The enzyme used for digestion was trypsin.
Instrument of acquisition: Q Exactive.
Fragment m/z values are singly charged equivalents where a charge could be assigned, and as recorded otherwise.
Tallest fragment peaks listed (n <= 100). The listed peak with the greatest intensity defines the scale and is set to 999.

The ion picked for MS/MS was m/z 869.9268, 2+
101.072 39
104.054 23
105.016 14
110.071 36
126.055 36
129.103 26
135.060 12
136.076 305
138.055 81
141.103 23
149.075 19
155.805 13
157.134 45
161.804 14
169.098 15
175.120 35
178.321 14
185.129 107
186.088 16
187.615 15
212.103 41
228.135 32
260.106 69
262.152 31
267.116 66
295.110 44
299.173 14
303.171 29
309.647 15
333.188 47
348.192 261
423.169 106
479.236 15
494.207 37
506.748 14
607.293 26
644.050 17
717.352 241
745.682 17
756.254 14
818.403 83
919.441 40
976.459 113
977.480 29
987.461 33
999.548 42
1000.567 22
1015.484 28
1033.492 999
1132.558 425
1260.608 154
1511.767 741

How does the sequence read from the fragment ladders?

Precursor m/z 869.9268, charge 2+, neutral mass 1737.839 Da.

y series, C-terminal residue first, counted from water plus a proton (19.018):
y1 175.120: +156.102 = R
y2 262.152: +87.032 = S
y3 333.188: +71.036 = A
y 717.352: +384.164 = residues left unassigned
y 818.403: +101.051 = T
y 919.441: +101.038 = T
y 976.459: +57.018 = G
y 1033.492: +57.033 = G
y 1132.558: +99.066 = V
y 1260.608: +128.050 = Q
Delta (MH+ - last y): 478.24 = residues left unassigned

Starting from a proton (1.007), the b series reads from the N-terminus:
b2 185.129: +184.122 = maybe A + L/I; order not shown
b3 348.192: +163.063 = Y
b4 479.236: +131.044 = M
b5 607.293: +128.057 = Q

These steps get as far as [gap 184.122]YMQVGGTT[gap 384.164]ASR, leaving the gaps open.

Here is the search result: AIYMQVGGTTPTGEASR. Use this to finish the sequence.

- AI: calculated 184.121, observed 184.122
- PTGE: calculated 384.164, observed 384.164
Its calculated mass is 1737.836 Da, and the precursor gives 1737.839.

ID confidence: 99%
Peak assignments: y11 = 1033.492, y12 = 1132.558, immonium Y = 136.076, b3 = 348.192, y7 = 717.352, y13 = 1260.608, y10 = 976.459, b2 = 185.129, internal YMQ = 423.169, y8 = 818.403, internal MQ = 260.106, internal YM-CO = 267.116, y3 = 333.188, a2 = 157.134, internal YM = 295.110, y9 = 919.441, immonium Q = 101.072, y1 = 175.120, internal QV = 228.135, y2 = 262.152, y11-H2O = 1015.484, b5 = 607.293, immonium M = 104.054, b4 = 479.236